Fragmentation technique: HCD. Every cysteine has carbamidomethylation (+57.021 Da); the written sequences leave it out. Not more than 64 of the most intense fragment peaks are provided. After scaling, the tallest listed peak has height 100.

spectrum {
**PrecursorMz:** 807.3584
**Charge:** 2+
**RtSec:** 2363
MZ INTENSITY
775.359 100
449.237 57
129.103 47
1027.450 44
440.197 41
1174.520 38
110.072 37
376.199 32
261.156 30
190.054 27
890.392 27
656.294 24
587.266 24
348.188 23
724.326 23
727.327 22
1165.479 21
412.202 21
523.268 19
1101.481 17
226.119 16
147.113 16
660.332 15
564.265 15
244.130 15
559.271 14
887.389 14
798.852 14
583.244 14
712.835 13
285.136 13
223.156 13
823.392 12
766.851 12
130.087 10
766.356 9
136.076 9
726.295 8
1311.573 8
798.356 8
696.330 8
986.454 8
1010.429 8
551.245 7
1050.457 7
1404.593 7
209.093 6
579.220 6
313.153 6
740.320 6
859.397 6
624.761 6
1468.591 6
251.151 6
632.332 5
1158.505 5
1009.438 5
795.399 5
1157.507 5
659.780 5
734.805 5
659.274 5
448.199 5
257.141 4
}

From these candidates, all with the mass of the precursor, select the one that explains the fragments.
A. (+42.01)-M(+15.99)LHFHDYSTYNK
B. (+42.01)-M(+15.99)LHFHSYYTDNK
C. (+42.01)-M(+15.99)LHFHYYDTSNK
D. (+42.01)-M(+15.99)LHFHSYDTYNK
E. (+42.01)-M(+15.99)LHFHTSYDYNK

Option C, (+42.01)-M(+15.99)LHFHYYDTSNK.

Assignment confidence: confident
Ion assignments: 775.359 = parent-64^2; 449.237 = y4; 129.103 = y1-18; 1027.450 = y8; 440.197 = b3; 1174.520 = y9; 110.072 = imm H; 376.199 = b3-64; 261.156 = y2; 190.054 = b1; 890.392 = y7; 656.294 = y10^2; 587.266 = b4; 348.188 = y3; 724.326 = b5; 727.327 = y6; 1165.479 = b8; 412.202 = a3; 523.268 = b4-64; 1101.481 = b8-64; 147.113 = y1; 564.265 = y5; 244.130 = y2-17; 559.271 = a4; 887.389 = b6; 798.852 = parent-17^2; 583.244 = b8^2; 712.835 = y11^2; 285.136 = int HF; 223.156 = int LH-28; 823.392 = b6-64; 130.087 = y1-17; 136.076 = imm Y; 1311.573 = y10; 798.356 = parent-18^2; 696.330 = a5; 986.454 = b7-64; 1010.429 = y8-17; 1050.457 = b7; 579.220 = int HYYD; 859.397 = a6; 624.761 = b9-18^2; 251.151 = int LH; 1009.438 = y8-18; 448.199 = int FHY; 257.141 = int HF-28